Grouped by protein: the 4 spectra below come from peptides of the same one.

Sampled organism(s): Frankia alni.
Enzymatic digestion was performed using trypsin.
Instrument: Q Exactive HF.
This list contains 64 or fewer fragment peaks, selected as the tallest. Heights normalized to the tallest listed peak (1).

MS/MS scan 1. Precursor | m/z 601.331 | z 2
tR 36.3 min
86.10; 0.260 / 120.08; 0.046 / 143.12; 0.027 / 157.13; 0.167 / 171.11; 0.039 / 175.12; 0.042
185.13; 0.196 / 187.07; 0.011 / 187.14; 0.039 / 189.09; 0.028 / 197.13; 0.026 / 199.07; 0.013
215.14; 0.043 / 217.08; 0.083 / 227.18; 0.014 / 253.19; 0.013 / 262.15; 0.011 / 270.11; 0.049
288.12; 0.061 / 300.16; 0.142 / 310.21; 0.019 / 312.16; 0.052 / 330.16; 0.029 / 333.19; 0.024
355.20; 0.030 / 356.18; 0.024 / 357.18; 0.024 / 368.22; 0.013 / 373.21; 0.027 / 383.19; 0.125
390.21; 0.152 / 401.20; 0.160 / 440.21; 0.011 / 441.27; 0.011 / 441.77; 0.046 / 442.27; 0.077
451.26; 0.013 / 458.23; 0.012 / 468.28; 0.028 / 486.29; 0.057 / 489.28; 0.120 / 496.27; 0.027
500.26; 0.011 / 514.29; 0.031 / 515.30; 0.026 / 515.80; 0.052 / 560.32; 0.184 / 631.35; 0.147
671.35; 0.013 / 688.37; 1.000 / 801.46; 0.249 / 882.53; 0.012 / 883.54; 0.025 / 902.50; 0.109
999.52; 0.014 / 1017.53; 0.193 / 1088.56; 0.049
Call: LADTLGAAVGASR
Assignment confidence: 0.99
Other possibilities: -
Assignments: L/I immonium 86.10 | int(LG-28) 143.12 | a(2) 157.13 | int(LG) 171.11 | y(1) 175.12 | b(2) 185.13 | int(AD) 187.07 | int(TL-28) 187.14 | int(DT-28) 189.09 | int(TL-18) 197.13 | int(DT-18) 199.07 | int(TL) 215.14 | int(DT) 217.08 | y(2) 262.15 | int(ADT-18) 270.11 | int(ADT) 288.12 | b(3) 300.16 | int(DTL-18) 312.16 | int(DTL) 330.16 | y(3) 333.19 | a(4) 373.21 | b(4)-18 383.19 | y(4) 390.21 | b(4) 401.20 | a(5) 486.29 | y(5) 489.28 | b(5)-18 496.27 | y(11)-18(2+) 500.26 | b(5) 514.29 | y(6) 560.32 | y(7) 631.35 | y(8)-17 671.35 | y(8) 688.37 | y(9) 801.46 | y(10) 902.50 | y(11)-18 999.52 | y(11) 1017.53 | y(12) 1088.56

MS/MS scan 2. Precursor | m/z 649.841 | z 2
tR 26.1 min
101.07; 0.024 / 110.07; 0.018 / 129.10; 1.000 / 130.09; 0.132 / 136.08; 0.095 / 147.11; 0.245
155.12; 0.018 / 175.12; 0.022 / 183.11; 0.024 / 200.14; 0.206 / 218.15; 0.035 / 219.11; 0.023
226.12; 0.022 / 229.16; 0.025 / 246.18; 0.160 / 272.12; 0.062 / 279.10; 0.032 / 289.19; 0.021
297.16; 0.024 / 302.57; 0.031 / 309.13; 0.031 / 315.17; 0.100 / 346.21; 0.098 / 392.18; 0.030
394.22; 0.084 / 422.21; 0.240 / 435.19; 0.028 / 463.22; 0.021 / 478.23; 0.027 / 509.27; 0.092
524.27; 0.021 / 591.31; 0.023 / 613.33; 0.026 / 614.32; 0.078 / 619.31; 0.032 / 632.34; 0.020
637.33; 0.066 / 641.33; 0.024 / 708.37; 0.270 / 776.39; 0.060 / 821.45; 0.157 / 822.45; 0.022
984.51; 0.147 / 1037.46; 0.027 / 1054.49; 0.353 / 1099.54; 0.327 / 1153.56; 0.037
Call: AKDYLAQYGAAK
Assignment confidence: 0.99
Other possibilities: -
Assignments: Q immonium 101.07 | y(1)-18 129.10 | y(1)-17 130.09 | Y immonium 136.08 | y(1) 147.11 | b(2)-17 183.11 | b(2) 200.14 | y(2) 218.15 | int(DY) 279.10 | y(3) 289.19 | b(3)-18 297.16 | b(3) 315.17 | y(4) 346.21 | int(DYL) 392.18 | b(4) 478.23 | y(5) 509.27 | b(5) 591.31 | y(11)(2+) 614.32 | y(6) 637.33 | precursor-17(2+) 641.33 | y(7) 708.37 | y(8) 821.45 | y(9) 984.51 | y(10) 1099.54

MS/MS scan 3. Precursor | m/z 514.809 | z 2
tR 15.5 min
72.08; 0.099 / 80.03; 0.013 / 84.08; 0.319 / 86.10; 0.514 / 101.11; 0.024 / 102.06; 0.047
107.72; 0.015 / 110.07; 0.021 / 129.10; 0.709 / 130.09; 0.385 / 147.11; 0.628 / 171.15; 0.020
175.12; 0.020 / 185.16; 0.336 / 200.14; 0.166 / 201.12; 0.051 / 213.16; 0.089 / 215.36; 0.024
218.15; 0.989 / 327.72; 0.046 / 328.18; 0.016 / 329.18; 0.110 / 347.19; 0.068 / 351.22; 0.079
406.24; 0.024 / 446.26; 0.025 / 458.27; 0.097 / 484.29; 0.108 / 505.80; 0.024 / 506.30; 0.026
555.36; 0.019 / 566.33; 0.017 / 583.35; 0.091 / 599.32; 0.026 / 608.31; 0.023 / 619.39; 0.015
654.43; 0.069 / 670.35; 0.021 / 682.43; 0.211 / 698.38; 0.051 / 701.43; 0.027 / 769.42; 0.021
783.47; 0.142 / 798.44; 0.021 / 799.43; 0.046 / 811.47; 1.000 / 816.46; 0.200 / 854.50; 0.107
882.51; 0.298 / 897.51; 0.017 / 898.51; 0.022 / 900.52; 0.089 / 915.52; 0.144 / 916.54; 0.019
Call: IVDRVVEAK
Assignment confidence: 0.99
Other possibilities: -
Assignments: V immonium 72.08 | K-17 immonium 84.08 | L/I immonium 86.10 | K immonium 101.11 | E immonium 102.06 | y(1)-18 129.10 | y(1)-17 130.09 | y(1) 147.11 | a(2) 185.16 | y(2)-18 200.14 | y(2)-17 201.12 | b(2) 213.16 | y(2) 218.15 | y(3)-18 329.18 | y(3) 347.19 | y(6)(2+) 351.22 | b(7)(2+) 406.24 | y(4) 446.26 | y(8)(2+) 458.27 | b(4) 484.29 | precursor-18(2+) 505.80 | precursor-18(2+) M+1 506.30 | a(5) 555.36 | b(5)-17 566.33 | b(5) 583.35 | a(6) 654.43 | b(6) 682.43 | y(6) 701.43 | a(7) 783.47 | y(7)-18 798.44 | y(7)-17 799.43 | b(7) 811.47 | y(7) 816.46 | a(8) 854.50 | b(8) 882.51 | y(8)-18 897.51 | y(8)-17 898.51 | y(8) 915.52

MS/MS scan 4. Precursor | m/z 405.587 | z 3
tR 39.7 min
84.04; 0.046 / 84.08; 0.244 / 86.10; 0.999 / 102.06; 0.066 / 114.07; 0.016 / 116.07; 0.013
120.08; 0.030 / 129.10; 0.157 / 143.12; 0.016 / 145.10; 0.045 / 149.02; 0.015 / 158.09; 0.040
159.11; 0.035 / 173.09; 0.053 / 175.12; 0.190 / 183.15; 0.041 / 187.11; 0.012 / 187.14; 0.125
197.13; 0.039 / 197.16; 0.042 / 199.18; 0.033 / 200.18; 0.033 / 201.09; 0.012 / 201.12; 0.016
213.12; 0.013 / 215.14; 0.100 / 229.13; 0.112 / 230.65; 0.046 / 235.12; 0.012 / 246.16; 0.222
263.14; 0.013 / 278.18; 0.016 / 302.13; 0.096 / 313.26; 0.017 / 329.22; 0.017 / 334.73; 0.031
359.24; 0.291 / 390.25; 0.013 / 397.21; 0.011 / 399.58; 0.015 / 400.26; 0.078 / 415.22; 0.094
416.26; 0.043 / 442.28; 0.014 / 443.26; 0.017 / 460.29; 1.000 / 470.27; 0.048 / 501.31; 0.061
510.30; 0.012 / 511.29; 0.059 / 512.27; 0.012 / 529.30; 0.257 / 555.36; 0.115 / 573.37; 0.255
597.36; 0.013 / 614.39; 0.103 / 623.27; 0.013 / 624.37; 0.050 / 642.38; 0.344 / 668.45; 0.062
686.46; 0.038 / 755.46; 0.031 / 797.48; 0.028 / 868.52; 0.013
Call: KVTAELLTLAR
Assignment confidence: 0.99
Other possibilities: -
Assignments: E-18 immonium 84.04 | K-17 immonium 84.08 | L/I immonium 86.10 | E immonium 102.06 | int(TA-28) 145.10 | y(1)-17 158.09 | int(TA) 173.09 | y(1) 175.12 | int(LT-28) 187.14 | int(LT-18) 197.13 | a(2) 200.18 | int(AE) 201.09 | int(VT) 201.12 | int(LT) 215.14 | y(2)-17 229.13 | y(4)(2+) 230.65 | y(2) 246.16 | y(5)-18(2+) 278.18 | int(TAE) 302.13 | b(3) 329.22 | y(6)-18(2+) 334.73 | y(3) 359.24 | precursor-18(3+) 399.58 | b(4) 400.26 | int(TAEL) 415.22 | y(4)-17 443.26 | y(4) 460.29 | a(5) 501.31 | b(5)-18 511.29 | b(5)-17 512.27 | b(5) 529.30 | y(5)-18 555.36 | y(5) 573.37 | a(6) 614.39 | b(6)-18 624.37 | b(6) 642.38 | y(6)-18 668.45 | y(6) 686.46 | b(7) 755.46 | y(7)-18 797.48 | y(8)-18 868.52

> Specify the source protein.
Electron transfer flavoprotein alpha-subunit (Alpha-ETF) (Electron transfer flavoprotein large subunit) (ETFLS) (FRAAL5877, Q0RDG7).

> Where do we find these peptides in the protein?
KVTAELLTLAR (17-27), AKDYLAQYGAAK (46-57), IVDRVVEAK (182-190), LADTLGAAVGASR (221-233).

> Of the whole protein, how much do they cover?
The peptides cover 45 of the 320 residues, i.e. 14%.